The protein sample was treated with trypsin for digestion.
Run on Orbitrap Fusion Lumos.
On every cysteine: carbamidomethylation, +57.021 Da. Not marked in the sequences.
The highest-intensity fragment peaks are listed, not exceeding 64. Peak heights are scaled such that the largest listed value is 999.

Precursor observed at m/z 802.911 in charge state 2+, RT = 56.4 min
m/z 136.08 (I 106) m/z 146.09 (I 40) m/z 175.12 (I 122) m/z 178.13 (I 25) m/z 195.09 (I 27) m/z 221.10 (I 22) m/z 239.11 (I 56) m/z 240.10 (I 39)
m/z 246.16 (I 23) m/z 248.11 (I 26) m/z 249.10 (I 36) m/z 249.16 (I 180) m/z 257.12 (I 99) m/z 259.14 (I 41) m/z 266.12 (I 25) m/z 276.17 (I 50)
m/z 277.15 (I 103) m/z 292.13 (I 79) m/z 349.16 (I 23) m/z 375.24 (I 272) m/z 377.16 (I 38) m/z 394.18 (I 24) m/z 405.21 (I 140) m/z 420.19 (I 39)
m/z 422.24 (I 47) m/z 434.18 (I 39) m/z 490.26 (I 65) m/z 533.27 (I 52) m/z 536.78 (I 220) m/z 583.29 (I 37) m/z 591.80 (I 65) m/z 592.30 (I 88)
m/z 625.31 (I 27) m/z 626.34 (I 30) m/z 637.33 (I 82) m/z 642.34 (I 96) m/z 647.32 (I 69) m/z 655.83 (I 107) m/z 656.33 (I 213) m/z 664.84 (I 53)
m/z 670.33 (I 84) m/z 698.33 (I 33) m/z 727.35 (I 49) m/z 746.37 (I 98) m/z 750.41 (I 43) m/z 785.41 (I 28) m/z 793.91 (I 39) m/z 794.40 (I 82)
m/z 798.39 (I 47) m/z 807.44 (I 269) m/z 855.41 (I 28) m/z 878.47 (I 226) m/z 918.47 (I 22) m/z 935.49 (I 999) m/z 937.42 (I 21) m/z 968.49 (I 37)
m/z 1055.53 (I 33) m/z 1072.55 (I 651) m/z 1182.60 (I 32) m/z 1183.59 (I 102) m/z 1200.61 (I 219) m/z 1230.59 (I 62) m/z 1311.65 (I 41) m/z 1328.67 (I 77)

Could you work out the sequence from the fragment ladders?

Precursor: m/z 802.911; charge: 2+; neutral mass: 1603.807 Da.

y series, C-terminal end first, starting from the mass of water plus a proton (19.018):
y1 175.12: +156.10 = R
y2 276.17: +101.05 = T
y3 375.24: +99.07 = V
y4 490.26: +115.02 = D
y5 637.33: +147.07 = F
y6 750.41: +113.08 = L/I
y7 807.44: +57.03 = G
y8 878.47: +71.03 = A
y9 935.49: +57.02 = G
y10 1072.55: +137.06 = H
y11 1200.61: +128.06 = Q
y12 1328.67: +128.06 = Q
Between the last y ion and the whole peptide (MH+): 276.14 = maybe L/I + Y; order not shown

b ladder as read from the N-terminus, with a proton (1.007) as the base:
b2 277.15: +276.14 = maybe L/I + Y; order not shown
b3 405.21: +128.06 = Q
b4 533.27: +128.06 = Q
b5 670.33: +137.06 = H
b6 727.35: +57.02 = G
b7 798.39: +71.04 = A
b8 855.41: +57.02 = G
b9 968.49: +113.08 = L/I
b11 1230.59: +262.10 = maybe D + F, or M + M; order not shown
What is left from the last b ion to MH+ less water: 356.21 = a gap, left open

That gives <gap 276.14>QQHGAGLFDVTR; these steps do not settle the rest. L = Leu or Ile.

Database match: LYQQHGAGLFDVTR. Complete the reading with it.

LY weighs 276.147, for the gap of 276.14.
Calculated mass 1603.811 Da; observed 1603.807 Da.

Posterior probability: 0.99
Assignments: 175.12 y1 +R, 276.17 y2 +T, 375.24 y3 +V, 490.26 y4 +D, 637.33 y5 +F, 750.41 y6 +L, 807.44 y7 +G, 878.47 y8 +A, 935.49 y9 +G, 1072.55 y10 +H, 536.78 y10++, 1200.61 y11 +Q, 1328.67 y12 +Q, 664.84 y12++, 746.37 y13++ +Y, 277.15 b2 +LY, 405.21 b3 +Q, 533.27 b4 +Q, 670.33 b5 +H, 727.35 b6 +G, 798.39 b7 +A, 855.41 b8 +G, 968.49 b9 +L, 1230.59 b11 +FD, 918.47 y9-NH3, 1055.53 y10-NH3, 1182.60 y11-H2O, 1183.59 y11-NH3, 591.80 y11-H2O++, 592.30 y11-NH3++, 655.83 y12-H2O++, 1311.65 b12-H2O, 656.33 b12-H2O++, 249.16 a2, 642.34 a5, 793.91 parent-H2O++, 794.40 parent-NH3++, 195.09 int. HG, 257.12 int. QQ, 266.12 int. QH, 292.13 int. YQ, 394.18 int. QQH, 420.19 int. YQQ, 136.08 immonium Y